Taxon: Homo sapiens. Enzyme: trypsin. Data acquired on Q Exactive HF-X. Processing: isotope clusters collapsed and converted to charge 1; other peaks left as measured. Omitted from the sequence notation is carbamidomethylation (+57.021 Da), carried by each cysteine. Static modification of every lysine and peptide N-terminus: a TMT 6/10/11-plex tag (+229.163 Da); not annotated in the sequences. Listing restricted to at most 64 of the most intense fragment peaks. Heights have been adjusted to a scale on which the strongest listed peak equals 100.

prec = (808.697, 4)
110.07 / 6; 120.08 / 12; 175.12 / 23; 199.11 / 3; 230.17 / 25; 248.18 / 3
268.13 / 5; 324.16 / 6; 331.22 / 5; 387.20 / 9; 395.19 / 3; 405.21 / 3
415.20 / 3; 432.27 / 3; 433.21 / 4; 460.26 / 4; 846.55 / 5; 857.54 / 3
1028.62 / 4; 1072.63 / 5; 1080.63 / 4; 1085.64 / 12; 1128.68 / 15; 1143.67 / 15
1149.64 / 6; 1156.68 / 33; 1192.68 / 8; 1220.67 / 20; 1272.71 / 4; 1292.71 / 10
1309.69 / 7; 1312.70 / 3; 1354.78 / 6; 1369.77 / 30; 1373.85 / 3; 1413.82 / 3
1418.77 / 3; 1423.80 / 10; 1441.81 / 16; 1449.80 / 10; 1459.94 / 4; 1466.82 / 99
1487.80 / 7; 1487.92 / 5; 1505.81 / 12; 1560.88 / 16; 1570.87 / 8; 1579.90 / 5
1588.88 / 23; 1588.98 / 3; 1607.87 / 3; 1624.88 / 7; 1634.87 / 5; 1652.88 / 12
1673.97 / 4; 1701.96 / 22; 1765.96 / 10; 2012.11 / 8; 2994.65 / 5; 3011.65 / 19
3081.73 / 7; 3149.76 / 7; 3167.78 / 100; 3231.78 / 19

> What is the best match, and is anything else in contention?
TEM(+15.99)KQGAPTSFLPPEASQLKPDR
Match probability: 99%

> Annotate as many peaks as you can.
mz,ion
1466.82,y11
1156.68,b7-CH4SO
1369.77,y10
230.17,tag ion
1588.88,b11-CH4SO
175.12,y1
1701.96,b12-CH4SO
1220.67,b7
3231.78,prec
1441.81,b10-CH4SO
1143.67,y8
1085.64,b6-CH4SO
120.08,immonium F
1505.81,b10
1652.88,b11
1765.96,b12
1449.80,y11-NH3
387.20,y3
2012.11,y16
1192.68,a7
1624.88,a11
1487.80,b10-H2O
324.16,PPE internal
1149.64,b6
1354.78,b9-CH4SO
1579.90,y12
1072.63,y7
1634.87,b11-H2O
331.22,b1
460.26,b2
433.21,PTSF internal
1272.71,y9
1028.62,b5-CH4SO
432.27,a2
199.11,PT internal
1418.77,b9
395.19,PPEA internal
857.54,y5